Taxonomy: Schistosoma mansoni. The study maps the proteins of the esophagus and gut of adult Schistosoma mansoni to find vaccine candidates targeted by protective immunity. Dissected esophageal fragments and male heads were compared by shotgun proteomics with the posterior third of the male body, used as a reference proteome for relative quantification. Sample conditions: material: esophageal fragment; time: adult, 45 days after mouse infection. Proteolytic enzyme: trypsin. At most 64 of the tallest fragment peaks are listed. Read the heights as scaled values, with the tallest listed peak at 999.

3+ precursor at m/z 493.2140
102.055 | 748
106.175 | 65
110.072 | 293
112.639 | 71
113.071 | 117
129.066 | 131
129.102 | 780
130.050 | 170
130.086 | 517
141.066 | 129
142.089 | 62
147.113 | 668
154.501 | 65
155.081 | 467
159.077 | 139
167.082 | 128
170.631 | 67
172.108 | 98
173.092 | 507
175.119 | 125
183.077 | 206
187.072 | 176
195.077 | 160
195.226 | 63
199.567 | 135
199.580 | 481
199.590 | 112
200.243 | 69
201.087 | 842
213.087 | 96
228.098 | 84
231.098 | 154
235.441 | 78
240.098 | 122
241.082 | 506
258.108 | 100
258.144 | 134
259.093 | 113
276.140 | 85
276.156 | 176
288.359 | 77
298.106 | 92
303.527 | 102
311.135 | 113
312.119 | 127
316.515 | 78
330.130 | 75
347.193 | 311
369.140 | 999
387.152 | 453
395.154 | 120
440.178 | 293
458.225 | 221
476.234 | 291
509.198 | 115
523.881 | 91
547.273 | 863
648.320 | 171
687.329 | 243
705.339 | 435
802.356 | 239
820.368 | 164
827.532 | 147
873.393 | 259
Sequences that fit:
* EEQAEADGTAEAEK 99%
Modifications: none
Calculated monoisotopic mass: 1476.6216 Da
Bonds covered: 10 of 13
Assigned peaks: {"y1": 147.11, "y2": 276.16, "y3": 347.19, "y4": 476.23, "y5": 547.27, "y6": 648.32, "y7": 705.34, "y8": 820.37, "b2": 259.09, "b3": 387.15, "y1-H2O": 129.10, "y1-NH3": 130.09, "y2-H2O": 258.14, "y4-H2O": 458.23, "y7-H2O": 687.33, "y8-H2O": 802.36, "y9-H2O": 873.39, "b2-H2O": 241.08, "b3-H2O": 369.14, "b4-H2O": 440.18, "a1": 102.06, "a2": 231.10, "internal GT-H2O": 141.07, "internal TA-H2O": 155.08, "internal GT": 159.08, "internal TA": 173.09, "internal AE-H2O": 183.08, "internal AD": 187.07, "internal AE": 201.09, "internal EQ-H2O": 240.10, "internal EQ": 258.11, "internal EAE-H2O": 312.12, "internal EAE": 330.13}